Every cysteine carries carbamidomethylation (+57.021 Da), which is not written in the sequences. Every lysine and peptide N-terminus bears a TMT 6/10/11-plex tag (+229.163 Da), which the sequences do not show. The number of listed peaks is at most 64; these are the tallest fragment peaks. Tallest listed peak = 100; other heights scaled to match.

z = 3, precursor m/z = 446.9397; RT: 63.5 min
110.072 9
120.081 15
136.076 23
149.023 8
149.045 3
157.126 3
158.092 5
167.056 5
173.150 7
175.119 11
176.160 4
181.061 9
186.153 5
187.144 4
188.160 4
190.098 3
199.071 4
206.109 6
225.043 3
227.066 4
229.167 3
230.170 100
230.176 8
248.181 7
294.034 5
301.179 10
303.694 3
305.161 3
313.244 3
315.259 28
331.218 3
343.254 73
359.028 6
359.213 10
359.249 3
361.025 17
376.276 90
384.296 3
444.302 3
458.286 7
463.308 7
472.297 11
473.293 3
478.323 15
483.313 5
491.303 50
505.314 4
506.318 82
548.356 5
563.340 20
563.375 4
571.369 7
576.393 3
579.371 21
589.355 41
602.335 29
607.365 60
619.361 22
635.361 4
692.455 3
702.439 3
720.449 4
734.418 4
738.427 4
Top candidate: LYTLQDK (high)
Modified residues: only the fixed ones | Chemical formula: C56[13C]8H105N11[15N]2O17 | Theoretical neutral mass: 1337.7960 Da | Mass error: +0.9 ppm | Matched intensity: 71% | Bond coverage: 6 of 6 | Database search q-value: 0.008 | Source protein: Fatty acid synthase (FASN, P49327) | Residues: 1066-1072 | Species: Homo sapiens | Neutral mass: 1337.797 Da
Ions assigned: 230.170 (cleaved tag) | 376.276 (y1) | 506.318 (b2) | 343.254 (b1) | 607.365 (b3) | 491.303 (y2) | 589.355 (b3-H2O) | 602.335 (y3-NH3) | 315.259 (a1) | 136.076 (immonium Y) | 619.361 (y3) | 579.371 (a3) | 478.323 (a2) | 301.179 (y3-H2O++) | 720.449 (b4) | 692.455 (a4) | 473.293 (y2-H2O) | 702.439 (b4-H2O) | 359.249 (y1-NH3)

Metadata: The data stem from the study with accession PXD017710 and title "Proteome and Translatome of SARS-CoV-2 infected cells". The origin of the sample is Homo sapiens. Conditions of this sample: run type: fraction series; material: cells; fraction: 5. Digestion was done with trypsin. Acquisition: HCD on Q Exactive HF.